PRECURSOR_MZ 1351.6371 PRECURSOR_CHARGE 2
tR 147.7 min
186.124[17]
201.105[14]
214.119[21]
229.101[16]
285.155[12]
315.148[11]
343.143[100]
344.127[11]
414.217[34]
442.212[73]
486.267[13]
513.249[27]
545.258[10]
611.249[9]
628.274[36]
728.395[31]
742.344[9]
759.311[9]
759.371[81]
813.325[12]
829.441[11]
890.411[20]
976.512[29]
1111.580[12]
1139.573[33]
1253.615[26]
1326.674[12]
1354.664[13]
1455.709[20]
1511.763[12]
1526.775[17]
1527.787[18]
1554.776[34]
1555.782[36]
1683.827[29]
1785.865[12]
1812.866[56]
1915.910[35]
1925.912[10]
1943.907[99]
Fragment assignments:
| m/z | ion |
|---|---|
| 759.371 | y7 |
| 890.411 | y8 +M |
| 486.267 | b4 |
| 728.395 | b6 +IE |
| 829.441 | b7 +T |
| 976.512 | b8 +F |
| 1139.573 | b9 +Y |
| 1253.615 | b10 +N |
| 1354.664 | b11 +T |
| 1455.709 | b12 +T |
| 1554.776 | b13 +V |
| 1683.827 | b14 +E |
| 1812.866 | b15 +E |
| 1943.907 | b16 +M |
| 742.344 | y7-NH3 |
| 1925.912 | b16-H2O |
| 1111.580 | a9 |
| 1326.674 | a11 |
| 1526.775 | a13 |
| 1915.910 | a16 |
| 186.124 | int(NV-CO) |
| 201.105 | int(MP-CO) |
| 214.119 | int(NV) |
| 229.101 | int(MP) |
| 285.155 | int(NVA) |
| 343.143 | int(PMN) |
| 442.212 | int(PMNV) |
| 513.249 | int(PMNVA) |
| 628.274 | int(PMNVAD) |
| 1527.787 | a13 iso1 |
| 1555.782 | b13 iso1 |
Proposed sequence: TLRDIETFYNTTVEEMPMNVADL (99%)
Modified residues: none
Precursor mass error: -0.7 ppm
Intensity explained: 89%
Backbone bonds with an ion: 12 of 22
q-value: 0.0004
Protein's organism: Sparus aurata
Precursor neutral mass: 2701.260 Da
Specificity: one end was not made by the enzyme
Stretches of unproven order: T1-D4, I5-E6, P17-L23

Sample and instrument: Sample source (organism): Sparus aurata. Enzyme used for proteolysis: trypsin. Data acquired on Q Exactive.